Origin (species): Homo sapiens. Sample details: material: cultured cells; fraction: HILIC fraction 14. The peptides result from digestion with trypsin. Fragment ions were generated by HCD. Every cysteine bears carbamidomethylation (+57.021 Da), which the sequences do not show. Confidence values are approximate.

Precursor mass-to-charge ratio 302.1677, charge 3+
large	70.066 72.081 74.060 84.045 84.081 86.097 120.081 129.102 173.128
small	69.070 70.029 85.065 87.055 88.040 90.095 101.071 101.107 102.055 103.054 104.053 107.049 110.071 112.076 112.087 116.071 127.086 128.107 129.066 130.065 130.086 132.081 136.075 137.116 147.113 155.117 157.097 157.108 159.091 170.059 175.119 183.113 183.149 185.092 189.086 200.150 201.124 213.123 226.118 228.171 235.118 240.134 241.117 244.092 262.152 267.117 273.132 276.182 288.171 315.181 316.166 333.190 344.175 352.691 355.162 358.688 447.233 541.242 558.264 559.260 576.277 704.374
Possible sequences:
1) TVKENWK	0.99
Modifications: none
Molecular formula: C41H65N11O12
Monoisotopic mass: 903.4814 Da
Error: -0.2 ppm
Matched intensity: 68%
Backbone bonds with an ion: 5 of 6
Precursor neutral mass: 903.481 Da
Order not shown by the fragments: T1-V2
Ions assigned: 72.081 -> imm V, 74.060 -> y1 2+, 84.045 -> imm E-H2O, 84.081 -> imm K-NH3, 87.055 -> imm N, 101.107 -> imm K, 102.055 -> imm E, 129.102 -> y1-H2O, 130.086 -> y1-NH3, 147.113 -> y1, 159.091 -> imm W, 173.128 -> a2, 183.113 -> b2-H2O, 201.124 -> b2, 315.181 -> y2-H2O, 316.166 -> y2-NH3, 333.190 -> y2, 344.175 -> y5-NH3 2+, 352.691 -> y5 2+, 447.233 -> y3, 558.264 -> y4-H2O, 559.260 -> y4-NH3, 576.277 -> y4, 704.374 -> y5